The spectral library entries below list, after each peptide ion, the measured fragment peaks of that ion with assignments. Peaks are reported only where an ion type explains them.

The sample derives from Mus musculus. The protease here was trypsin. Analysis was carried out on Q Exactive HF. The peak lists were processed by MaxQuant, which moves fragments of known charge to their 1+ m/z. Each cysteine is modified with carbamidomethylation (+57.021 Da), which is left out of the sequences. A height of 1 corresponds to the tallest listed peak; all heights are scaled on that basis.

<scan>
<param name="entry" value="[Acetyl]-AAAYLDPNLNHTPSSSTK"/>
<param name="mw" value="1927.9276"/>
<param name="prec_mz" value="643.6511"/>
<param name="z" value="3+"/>
<mz>147.113 185.092 201.123 212.103 228.135 229.118 248.161 249.160 256.129 277.154 392.181 419.193 606.309 707.358 837.411 844.417 958.460 1264.619 1282.639 1397.662</mz>
<I>0.026 0.492 0.110 0.042 0.089 0.020 0.012 0.030 0.417 0.028 0.034 0.014 0.172 0.036 0.095 0.018 0.061 0.228 1.000 0.264</I>
<ann>"y1" "b2" "int. LD-CO" "int. PN" "a3" "int. LD" "y2" "int. YL-CO" "b3" "int. YL" "int. YLD" "b4" "y6" "y7" "y15 2+" "y8" "y9" "y12-H2O" "y12" "y13"</ann>
</scan>
Confidence: almost certain